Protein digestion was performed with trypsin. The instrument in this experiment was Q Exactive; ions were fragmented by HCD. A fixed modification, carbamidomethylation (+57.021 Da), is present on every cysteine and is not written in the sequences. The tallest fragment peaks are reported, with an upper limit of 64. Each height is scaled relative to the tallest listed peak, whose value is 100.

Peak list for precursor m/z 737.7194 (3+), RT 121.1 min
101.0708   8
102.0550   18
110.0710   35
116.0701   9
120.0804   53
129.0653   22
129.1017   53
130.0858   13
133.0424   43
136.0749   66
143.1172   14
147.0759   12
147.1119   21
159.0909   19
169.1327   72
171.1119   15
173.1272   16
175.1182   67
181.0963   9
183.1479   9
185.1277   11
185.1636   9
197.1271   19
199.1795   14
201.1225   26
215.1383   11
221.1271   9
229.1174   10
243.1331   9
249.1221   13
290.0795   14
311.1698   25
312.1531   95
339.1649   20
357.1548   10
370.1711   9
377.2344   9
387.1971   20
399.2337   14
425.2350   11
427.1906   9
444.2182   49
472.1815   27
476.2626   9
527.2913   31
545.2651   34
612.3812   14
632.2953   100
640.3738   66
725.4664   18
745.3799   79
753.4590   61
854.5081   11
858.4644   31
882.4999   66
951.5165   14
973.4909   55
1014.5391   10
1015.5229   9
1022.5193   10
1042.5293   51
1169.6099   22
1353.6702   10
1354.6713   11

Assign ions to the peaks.
immonium Q (101.07), immonium E (102.06), immonium C(cam) (133.04), PV-28 internal (169.13), IS-28 internal (173.13), y1 (175.12), PV internal (197.13), IS internal (201.12), IE-28 internal (215.14), DI internal (229.12), IE internal (243.13), EC internal (290.08), PVD internal (312.15), CPV internal (357.15), y3-17 (370.17), b6^2 (377.23), y3 (387.20), b3 (399.23), PVDI internal (425.24), y4-17 (427.19), y4 (444.22), CPVD internal (472.18), b4 (527.29), y5 (545.27), a5 (612.38), y6 (632.30), b5 (640.37), a6 (725.47), y7 (745.38), b6 (753.46), a7 (854.51), y8 (858.46), b7 (882.50), y9 (973.49), a8 (1014.54), b8 (1042.53), y11 (1169.61), b11 (1353.67), b11 iso1 (1354.67)

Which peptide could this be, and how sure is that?
RIEQLIECPVDIISTGPDR - 99%

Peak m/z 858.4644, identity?
What appears at m/z 858.4644 is y8, namely the last 8 residues (IISTGPDR), charge 1+.